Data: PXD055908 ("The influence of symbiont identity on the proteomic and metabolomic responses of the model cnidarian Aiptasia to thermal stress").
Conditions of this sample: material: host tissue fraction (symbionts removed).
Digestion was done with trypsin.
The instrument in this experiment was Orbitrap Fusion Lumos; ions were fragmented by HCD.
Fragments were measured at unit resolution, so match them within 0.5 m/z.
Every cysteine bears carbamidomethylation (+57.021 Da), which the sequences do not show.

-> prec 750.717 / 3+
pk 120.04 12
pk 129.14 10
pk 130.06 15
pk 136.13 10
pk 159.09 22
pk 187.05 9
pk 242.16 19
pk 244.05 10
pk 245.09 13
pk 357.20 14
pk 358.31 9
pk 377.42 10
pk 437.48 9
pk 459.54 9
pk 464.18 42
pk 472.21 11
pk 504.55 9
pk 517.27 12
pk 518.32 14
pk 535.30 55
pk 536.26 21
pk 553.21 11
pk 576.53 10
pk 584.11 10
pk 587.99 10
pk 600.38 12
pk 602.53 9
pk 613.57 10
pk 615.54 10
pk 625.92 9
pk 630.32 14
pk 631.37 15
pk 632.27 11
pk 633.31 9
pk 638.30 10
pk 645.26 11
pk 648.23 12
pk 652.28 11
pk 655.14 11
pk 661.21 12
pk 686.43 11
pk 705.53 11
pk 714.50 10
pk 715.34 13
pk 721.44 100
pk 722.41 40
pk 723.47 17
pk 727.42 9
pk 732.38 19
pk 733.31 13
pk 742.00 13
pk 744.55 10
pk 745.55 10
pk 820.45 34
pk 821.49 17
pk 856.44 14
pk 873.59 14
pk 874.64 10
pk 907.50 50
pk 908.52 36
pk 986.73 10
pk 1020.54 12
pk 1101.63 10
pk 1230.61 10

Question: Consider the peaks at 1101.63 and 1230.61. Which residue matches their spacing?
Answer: Difference 128.98, in line with glutamate (E) (residue mass 129.04).

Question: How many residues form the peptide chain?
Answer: Residue count: 19.

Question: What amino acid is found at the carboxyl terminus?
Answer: Arginine, i.e. R.

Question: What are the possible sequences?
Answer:
- LQQFLNELDELSVWASTTR (99%)

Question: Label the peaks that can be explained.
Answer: 120.04 = immonium F, 159.09 = immonium W, 242.16 = b2+, 464.18 = y4+, 517.27 = b4+, 518.32 = y5-NH3+, 535.30 = y5+, 536.26 = y5+ isotope, 630.32 = b5+, 721.44 = y6+, 722.41 = y6+ isotope, 727.42 = b6-NH3+, 820.45 = y7+, 821.49 = y7+ isotope, 856.44 = b7-NH3+, 873.59 = b7+, 907.50 = y8+, 908.52 = y8+ isotope, 1020.54 = y9+, 1101.63 = b9+, 1230.61 = b10+

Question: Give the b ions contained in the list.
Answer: b2, b4, b5, b7, b9 and b10.

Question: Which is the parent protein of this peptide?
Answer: Dystrophin (A0A913YBN7), residues 1272 to 1290.

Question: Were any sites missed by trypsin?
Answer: No missed sites.